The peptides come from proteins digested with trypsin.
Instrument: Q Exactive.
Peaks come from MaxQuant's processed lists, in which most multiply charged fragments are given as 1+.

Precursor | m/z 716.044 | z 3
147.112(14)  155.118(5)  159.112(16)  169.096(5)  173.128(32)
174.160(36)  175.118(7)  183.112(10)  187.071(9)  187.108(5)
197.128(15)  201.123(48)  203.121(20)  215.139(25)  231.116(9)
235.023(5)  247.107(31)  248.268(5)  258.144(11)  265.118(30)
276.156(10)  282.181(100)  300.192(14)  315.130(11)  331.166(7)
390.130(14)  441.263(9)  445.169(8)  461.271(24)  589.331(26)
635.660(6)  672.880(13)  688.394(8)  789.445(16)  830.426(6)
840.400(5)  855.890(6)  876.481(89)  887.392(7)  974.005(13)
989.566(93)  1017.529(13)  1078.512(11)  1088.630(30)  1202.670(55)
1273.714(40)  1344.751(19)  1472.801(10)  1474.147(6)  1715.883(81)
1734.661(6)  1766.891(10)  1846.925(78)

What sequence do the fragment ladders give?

With a charge of 3+, the precursor at m/z 716.044 amounts to 2145.110 Da as a neutral molecule.

y series, reading in from the C-terminus, initial value water plus a proton (19.018):
y1 147.112: +128.094 = K
y2 276.156: +129.044 = E
y3 461.271: +185.115 = K(+57.02)
y4 589.331: +128.060 = Q
y5 688.394: +99.063 = V
y6 789.445: +101.051 = T
y7 876.481: +87.036 = S
y8 989.566: +113.085 = L/I
y9 1088.630: +99.064 = V
y10 1202.670: +114.040 = N
y11 1273.714: +71.044 = A
y12 1344.751: +71.037 = A
y13 1472.801: +128.050 = Q
y(n) 1715.883: +243.082 = a gap (could be D + Q, or E + N, or G + W, in either order)
y(n) 1846.925: +131.042 = M
What is left from the last y ion to MH+: 299.19 = a gap (residues unknown)

The b series goes from the N-terminus, and its starting value is a proton (1.007):
b2 201.123: +200.116 = a gap (could be L/I + S, or T + V, in either order)
b3 300.192: +99.069 = V

Result: <200.116>VM<243.082>QAANVLSTVQK[+57.0215]EK, incomplete where a mass is shown. Each L may be isoleucine.

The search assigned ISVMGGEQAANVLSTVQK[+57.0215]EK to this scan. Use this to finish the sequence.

200.116 Da is IS, whose residues add up to 200.116.
243.082 Da is GGE, whose residues add up to 243.086.
Its calculated mass is 2145.110 Da, and the precursor gives 2145.110.

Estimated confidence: 0.90
Peak assignments: y1 (147.112), y2 (276.156), y3 (461.271), y4 (589.331), y5 (688.394), y6 (789.445), y7 (876.481), y8 (989.566), y9 (1088.630), y10 (1202.670), y11 (1273.714), y12 (1344.751), y12(2+) (672.880), y13 (1472.801), y16 (1715.883), y17 (1846.925), b2 (201.123), b3 (300.192), y2-H2O (258.144), b2-H2O (183.112), b3-H2O (282.181), a2 (173.128), internal SV-CO (159.112), internal SV-H2O (169.096), internal GE (187.071), internal SV (187.108), internal VM-CO (203.121), internal VM (231.116), internal GEQ (315.130)